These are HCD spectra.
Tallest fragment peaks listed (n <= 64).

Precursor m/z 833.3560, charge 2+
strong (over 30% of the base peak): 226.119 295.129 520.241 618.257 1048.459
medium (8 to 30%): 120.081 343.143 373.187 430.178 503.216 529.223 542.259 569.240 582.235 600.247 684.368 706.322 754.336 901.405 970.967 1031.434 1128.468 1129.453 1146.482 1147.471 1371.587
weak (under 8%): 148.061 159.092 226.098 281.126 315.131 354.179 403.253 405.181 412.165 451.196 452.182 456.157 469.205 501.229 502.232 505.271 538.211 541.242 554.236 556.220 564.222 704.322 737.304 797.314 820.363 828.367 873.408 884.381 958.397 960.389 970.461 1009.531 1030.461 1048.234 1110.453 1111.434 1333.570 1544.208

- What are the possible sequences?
  1) STSGPGMPMNWPQFE (prob. 99%)

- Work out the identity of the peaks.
  148.06  y1+ +E
295.13  y2+ +F
520.24  y4+ +PQ
706.32  y5+ +W
820.36  y6+ +N
1048.46  y8+ +PM
1333.57  y11+ +PGM
618.26  b7+
960.39  b10+ +PMN
1146.48  b11+ +W
1371.59  b13+ +PQ
405.18  y3-H2O+
502.23  y4-H2O+
503.22  y4-NH3+
1031.43  y8-NH3+
315.13  b4-H2O+
469.21  b6-H2O+
600.25  b7-H2O+
1128.47  b11-H2O+
1129.45  b11-NH3+
226.12  int(PQ)
343.14  int(PMN)
373.19  int(PQF)
529.22  int(PMNW)
754.34  int(PMNWPQ)
120.08  F immonium
159.09  W immonium

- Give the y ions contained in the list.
  y1, y2, y4, y5, y6, y8 and y11.

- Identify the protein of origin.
  Protein kinase C and casein kinase substrate in neurons protein 1 (PACSIN1, Q9BY11), residues 289 to 303.

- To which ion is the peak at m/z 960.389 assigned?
  Peak at m/z 960.389, assigned b10+: the first 10 residues (STSGPGMPMN), charge 1+.

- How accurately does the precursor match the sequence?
  Computed m/z 833.3554, giving +0.7 ppm error.